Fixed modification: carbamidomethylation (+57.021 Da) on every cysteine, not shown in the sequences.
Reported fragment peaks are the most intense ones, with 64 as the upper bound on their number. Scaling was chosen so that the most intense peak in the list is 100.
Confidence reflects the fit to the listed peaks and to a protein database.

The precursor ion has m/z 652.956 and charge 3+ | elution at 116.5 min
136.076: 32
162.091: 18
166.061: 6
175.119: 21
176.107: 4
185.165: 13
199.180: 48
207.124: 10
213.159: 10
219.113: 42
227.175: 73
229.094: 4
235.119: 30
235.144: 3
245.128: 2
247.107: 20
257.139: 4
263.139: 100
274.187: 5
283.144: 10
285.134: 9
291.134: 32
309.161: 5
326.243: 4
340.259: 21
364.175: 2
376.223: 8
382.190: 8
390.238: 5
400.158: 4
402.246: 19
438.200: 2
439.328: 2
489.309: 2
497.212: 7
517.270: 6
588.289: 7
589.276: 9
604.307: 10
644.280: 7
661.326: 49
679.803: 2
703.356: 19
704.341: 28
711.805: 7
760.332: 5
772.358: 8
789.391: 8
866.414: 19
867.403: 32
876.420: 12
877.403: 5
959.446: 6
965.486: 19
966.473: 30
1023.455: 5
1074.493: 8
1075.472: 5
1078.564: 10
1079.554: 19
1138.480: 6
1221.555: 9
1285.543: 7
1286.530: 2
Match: (+26)-TYFPHFDM(ox)SQGSDQVR (confidence 85%)
Calculated monoisotopic mass: 1955.8472 Da; Share of listed intensity explained: 39%; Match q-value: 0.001; Protein: Hemoglobin alpha, subunit D (HBAD, A0A674HCY7); Taxon: Taeniopygia guttata
Fragment matches:
175.119  y1
274.187  y2
402.246  y3
517.270  y4
604.307  y5
661.326  y6
789.391  y7
876.420  y8
1023.455  y9
1138.480  y10
1285.543  y11
711.805  y12(2+)
760.332  y13(2+)
291.134  b2
438.200  b3
772.358  y7-NH3
1221.555  y11-CH4SO
679.803  y12-CH4SO(2+)
263.139  a2
382.190  int(FPH)
400.158  int(HFD)
497.212  int(PHFD)
136.076  Imm-Y

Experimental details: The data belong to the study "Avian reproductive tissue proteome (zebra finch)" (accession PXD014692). The biological source of the sample is Taeniopygia guttata. Peptides were generated by digestion with trypsin. Precursors were fragmented using HCD; instrument: Q Exactive.